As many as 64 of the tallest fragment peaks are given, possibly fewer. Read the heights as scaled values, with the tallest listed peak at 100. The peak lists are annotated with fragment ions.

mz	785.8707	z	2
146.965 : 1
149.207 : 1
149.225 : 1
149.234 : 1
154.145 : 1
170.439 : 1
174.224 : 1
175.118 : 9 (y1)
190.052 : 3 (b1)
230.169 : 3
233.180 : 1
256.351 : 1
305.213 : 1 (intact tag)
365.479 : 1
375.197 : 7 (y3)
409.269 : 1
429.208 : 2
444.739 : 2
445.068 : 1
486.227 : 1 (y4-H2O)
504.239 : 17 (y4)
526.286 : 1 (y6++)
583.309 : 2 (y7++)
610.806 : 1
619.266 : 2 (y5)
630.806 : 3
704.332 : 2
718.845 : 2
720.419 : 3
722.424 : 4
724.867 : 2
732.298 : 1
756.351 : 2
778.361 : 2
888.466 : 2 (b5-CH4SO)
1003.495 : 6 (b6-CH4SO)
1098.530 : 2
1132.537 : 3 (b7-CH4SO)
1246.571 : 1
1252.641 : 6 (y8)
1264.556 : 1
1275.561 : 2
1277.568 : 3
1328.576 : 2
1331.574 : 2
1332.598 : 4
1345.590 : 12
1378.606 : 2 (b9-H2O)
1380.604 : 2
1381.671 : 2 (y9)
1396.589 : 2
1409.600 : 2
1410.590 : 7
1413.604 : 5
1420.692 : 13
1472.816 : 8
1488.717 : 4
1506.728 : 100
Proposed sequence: (+42.01)-M(+15.99)ESNK(+304.21)DEAER - secure
Chemical formula: C56[13C]7H104N16[15N]2O26S
Calculated mass: 1569.7265 Da
Precursor mass error: +0.2 ppm
Organism: Mus musculus

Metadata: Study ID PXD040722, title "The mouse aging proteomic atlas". In terms of species, the sample is from Mus musculus. Sample conditions: strain: C57BL/6J; genotype: wild type; mixed in run: ages 6, 15, 24 and 30 months. Proteins were digested with trypsin. Mass spectrometer used: Orbitrap Fusion Lumos.